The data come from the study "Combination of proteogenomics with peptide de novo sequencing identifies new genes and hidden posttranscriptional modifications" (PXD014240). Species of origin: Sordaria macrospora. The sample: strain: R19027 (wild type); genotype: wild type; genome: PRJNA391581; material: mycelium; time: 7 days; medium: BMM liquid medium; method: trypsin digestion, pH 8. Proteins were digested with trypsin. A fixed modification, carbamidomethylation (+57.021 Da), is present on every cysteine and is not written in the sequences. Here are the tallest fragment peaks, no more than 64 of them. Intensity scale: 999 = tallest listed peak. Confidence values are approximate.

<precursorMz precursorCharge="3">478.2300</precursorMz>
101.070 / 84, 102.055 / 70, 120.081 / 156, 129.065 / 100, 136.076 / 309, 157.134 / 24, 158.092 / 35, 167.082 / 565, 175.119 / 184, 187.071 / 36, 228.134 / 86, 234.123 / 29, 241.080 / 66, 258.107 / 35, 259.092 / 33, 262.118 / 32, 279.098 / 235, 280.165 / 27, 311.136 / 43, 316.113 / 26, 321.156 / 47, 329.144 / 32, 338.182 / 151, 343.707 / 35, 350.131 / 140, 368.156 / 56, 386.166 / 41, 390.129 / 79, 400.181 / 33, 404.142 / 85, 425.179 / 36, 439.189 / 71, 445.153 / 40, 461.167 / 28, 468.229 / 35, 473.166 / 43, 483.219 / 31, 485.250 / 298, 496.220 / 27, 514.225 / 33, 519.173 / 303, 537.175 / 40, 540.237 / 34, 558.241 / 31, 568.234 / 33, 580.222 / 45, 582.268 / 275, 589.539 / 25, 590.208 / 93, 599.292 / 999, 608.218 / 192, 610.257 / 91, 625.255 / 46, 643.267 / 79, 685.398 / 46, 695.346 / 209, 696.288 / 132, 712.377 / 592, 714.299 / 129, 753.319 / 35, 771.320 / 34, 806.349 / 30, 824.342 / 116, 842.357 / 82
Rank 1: EEYDAILNFYR
Posterior probability: 99%
PTMs: none | Bonds covered: 7 of 10 | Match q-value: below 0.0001 | Protein match: Aminopeptidase (SMACR_00380, A0A8S8ZP02) | Protein positions: 814-824 | Stretches of unproven order: Y3-A5
Labelled peaks: 175.119 y1+ +R | 338.182 y2+ +Y | 485.250 y3+ +F | 599.292 y4+ +N | 712.377 y5+ +L | 259.092 b2+ +EE | 608.218 b5+ +YDA | 158.092 y1-NH3+ | 321.156 y2-NH3+ | 582.268 y4-NH3+ | 695.346 y5-NH3+ | 241.080 b2-H2O+ | 404.142 b3-H2O+ | 519.173 b4-H2O+ | 590.208 b5-H2O+ | 102.055 a1+ | 580.222 a5+ | 187.071 internal DA | 228.134 internal LN | 234.123 internal NF-CO | 262.118 internal NF | 279.098 internal YD | 311.136 internal FY | 350.131 internal YDA | 425.179 internal NFY | 120.081 imm. F | 136.076 imm. Y